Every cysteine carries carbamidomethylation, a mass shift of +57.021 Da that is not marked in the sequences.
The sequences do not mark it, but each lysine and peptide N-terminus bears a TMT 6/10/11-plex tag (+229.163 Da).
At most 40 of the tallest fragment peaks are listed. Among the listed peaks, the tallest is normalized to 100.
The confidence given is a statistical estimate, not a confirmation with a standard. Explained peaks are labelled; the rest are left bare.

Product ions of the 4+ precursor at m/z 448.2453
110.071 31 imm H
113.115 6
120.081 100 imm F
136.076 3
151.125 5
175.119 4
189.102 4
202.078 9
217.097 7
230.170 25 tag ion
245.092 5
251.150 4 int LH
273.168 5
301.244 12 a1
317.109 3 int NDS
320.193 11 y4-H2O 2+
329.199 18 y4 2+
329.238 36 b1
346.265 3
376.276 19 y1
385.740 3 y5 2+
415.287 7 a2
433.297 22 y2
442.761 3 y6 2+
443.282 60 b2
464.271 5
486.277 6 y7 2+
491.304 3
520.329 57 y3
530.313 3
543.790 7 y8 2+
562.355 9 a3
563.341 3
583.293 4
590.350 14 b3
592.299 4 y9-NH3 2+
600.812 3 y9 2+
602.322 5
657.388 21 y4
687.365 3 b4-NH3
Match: VNFNDSNLHSGK
Est. probability: 0.99
Modifications: only the fixed ones
Chemical formula: C72[13C]8H126N20[15N]2O24
Theoretical neutral mass: 1788.9524 Da
Error: -0.2 ppm
Explained intensity: 87%
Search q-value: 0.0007
Source protein: ABC-F family ATP-binding cassette domain-containing protein (EU348_16890, A0A411DR09)
Position in protein: 324-335

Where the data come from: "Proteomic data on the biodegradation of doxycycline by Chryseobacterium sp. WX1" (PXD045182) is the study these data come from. Organism: Chryseobacterium sp. P567. The sample: strain: WX1; material: cells; time: 24 h; medium: doxycycline degradation medium. Proteolysis: trypsin. Spectra from Orbitrap Exploris 480, fragmentation method HCD.